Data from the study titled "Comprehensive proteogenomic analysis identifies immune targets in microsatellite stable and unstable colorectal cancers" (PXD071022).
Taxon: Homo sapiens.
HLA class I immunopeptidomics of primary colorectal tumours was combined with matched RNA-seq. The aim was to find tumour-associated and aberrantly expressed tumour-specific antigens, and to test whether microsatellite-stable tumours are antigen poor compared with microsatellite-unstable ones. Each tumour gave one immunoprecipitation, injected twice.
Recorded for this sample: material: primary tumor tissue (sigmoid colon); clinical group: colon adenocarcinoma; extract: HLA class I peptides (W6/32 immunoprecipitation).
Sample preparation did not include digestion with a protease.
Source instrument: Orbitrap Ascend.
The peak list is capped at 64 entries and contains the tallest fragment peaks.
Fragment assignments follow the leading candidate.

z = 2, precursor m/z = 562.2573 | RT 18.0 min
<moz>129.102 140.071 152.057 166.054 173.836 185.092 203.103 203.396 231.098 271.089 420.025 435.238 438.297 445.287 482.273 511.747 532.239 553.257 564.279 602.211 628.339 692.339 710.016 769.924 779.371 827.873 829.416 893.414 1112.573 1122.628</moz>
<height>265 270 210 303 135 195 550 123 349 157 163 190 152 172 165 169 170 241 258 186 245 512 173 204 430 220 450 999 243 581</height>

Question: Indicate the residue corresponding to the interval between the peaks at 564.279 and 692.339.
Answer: gap=128.060; residue=glutamine (Q); residue mass=128.059

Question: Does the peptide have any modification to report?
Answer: Yes. The peptide carries the following: oxidation on M9.

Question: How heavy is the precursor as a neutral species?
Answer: 1122.500 Da; that is (m/z − 1.00728) times 2.

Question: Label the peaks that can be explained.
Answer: y1 166.054; a2 203.103; b2 231.098; y3 435.238; y4 564.279; y5-64 628.339; y5 692.339; y6 779.371; y7-64 829.416; y7 893.414

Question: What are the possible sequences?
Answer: TENSQELRM(+15.99)
Certainty: 99%

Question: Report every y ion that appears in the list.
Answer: y1, y3, y4, y5, y6 and y7.

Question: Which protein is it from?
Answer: Transmembrane protease serine 4 (TMPRSS4, Q9NRS4), residues 168 to 176.

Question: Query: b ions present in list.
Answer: b2.

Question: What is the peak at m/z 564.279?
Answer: You are looking at y4 at m/z 564.279, which corresponds to the last 4 residues (ELRM), charge 1+.